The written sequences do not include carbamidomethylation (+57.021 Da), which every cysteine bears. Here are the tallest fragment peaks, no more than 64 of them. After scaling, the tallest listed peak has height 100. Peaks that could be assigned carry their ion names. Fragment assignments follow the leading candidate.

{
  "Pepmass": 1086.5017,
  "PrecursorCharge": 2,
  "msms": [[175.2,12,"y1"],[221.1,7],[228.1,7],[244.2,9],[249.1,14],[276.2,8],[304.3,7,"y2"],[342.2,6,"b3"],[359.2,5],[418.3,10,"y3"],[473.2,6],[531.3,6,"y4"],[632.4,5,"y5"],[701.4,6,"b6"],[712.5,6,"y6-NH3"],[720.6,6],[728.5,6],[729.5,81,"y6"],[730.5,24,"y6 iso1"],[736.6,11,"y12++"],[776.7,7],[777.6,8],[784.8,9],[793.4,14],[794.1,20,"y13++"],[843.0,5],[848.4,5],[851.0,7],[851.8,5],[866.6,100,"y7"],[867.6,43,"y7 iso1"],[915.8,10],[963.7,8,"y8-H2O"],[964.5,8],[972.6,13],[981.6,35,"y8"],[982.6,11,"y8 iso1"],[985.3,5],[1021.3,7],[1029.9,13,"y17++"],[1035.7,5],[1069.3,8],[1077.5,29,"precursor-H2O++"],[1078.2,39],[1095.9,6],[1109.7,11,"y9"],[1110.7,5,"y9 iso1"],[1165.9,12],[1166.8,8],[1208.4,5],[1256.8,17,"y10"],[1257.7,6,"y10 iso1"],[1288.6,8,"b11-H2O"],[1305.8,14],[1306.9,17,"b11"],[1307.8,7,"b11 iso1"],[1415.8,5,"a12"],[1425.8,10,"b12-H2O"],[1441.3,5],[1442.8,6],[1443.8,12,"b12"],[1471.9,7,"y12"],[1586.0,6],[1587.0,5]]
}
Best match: INNEDN[+0.9840]SQFKDHPTLNER (moderate) or INN[+0.9840]EDNSQFKDHPTLNER (very low)
Same sequence; the site is what is uncertain.
Protein match: Serine/threonine-protein kinase tousled-like 1 (TLK1, Q9UKI8)
Protein's organism: Homo sapiens
Measured neutral mass: 2170.989 Da

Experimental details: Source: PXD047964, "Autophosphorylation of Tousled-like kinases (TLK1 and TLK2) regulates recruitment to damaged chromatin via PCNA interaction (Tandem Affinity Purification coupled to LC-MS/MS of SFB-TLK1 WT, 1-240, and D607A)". The sample comes from Homo sapiens. Sample conditions: strain: HEK293T; material: cells; treatment: tandem affinity purification with SFB-TLK1 bait; extract: streptavidin and S-protein affinity purified complexes. The digesting enzyme was trypsin. Acquisition was done on Orbitrap Fusion Lumos. MS2 resolution: low (0.5 m/z tolerance).